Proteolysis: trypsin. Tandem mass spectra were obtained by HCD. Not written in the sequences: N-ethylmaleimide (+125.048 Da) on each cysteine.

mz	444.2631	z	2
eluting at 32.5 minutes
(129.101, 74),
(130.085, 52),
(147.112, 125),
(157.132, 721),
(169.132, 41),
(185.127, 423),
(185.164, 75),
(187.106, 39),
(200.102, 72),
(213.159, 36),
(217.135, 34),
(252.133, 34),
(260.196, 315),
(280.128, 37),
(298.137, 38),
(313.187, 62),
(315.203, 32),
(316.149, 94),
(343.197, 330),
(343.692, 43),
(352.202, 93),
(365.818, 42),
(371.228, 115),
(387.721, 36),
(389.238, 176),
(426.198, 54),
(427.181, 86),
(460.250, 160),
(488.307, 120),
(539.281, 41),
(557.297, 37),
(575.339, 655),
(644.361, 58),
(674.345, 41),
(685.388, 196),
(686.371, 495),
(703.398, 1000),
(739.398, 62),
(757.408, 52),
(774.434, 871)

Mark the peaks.
y1 at 147.112 | y2 at 260.196 | y3 at 389.238 | y4 at 488.307 | y5 at 575.339 | y6 at 703.398 | y6^2 at 352.202 | y7 at 774.434 | y7^2 at 387.721 | b2 at 185.127 | b3 at 313.187 | y1-18 at 129.101 | y1-17 at 130.085 | y3-18 at 371.228 | y6-18 at 685.388 | y6-17 at 686.371 | y6-18^2 at 343.197 | y6-17^2 at 343.692 | y7-17 at 757.408 | a2 at 157.132 | int(SV) at 187.106 | int(AQ) at 200.102 | int(SVE-18) at 298.137 | int(SVE) at 316.149

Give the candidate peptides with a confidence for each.
LAQSVELK (confidence 0.99)

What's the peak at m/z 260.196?
That peak, m/z 260.196, is y2: the last 2 residues (LK), charge 1+.

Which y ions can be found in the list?
y1, y2, y3, y4, y5, y6 and y7.